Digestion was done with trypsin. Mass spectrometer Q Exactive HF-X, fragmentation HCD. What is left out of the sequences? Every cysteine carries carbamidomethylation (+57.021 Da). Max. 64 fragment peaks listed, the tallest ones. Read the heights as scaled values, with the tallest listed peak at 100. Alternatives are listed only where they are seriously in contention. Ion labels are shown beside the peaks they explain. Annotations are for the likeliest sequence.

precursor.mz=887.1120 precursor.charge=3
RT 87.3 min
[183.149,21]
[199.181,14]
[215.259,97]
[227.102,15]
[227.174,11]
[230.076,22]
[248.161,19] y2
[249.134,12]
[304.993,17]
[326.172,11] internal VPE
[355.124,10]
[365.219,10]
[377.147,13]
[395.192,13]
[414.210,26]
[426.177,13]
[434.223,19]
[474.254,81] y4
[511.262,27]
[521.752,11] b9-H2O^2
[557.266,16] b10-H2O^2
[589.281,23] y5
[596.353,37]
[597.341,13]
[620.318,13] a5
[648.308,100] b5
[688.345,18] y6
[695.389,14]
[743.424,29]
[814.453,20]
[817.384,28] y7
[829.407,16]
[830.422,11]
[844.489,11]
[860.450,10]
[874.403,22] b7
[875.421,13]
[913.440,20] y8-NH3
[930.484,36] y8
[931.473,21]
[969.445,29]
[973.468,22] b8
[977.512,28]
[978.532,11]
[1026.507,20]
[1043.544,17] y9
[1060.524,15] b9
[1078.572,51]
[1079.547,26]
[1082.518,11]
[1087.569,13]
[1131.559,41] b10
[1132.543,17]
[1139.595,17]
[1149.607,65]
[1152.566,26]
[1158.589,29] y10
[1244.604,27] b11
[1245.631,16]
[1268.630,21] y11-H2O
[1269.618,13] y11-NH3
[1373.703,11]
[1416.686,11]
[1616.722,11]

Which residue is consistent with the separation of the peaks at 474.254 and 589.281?
It works out to 115.027, which fits aspartate (D) (residue mass 115.027).

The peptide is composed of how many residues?
23 residues in total.

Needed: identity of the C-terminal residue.
K (lysine).

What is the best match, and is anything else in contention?
- RDNYVPEVSAIEQDIIEVDPETK (confidence 0.99)

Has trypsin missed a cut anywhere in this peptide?
1, located after R1.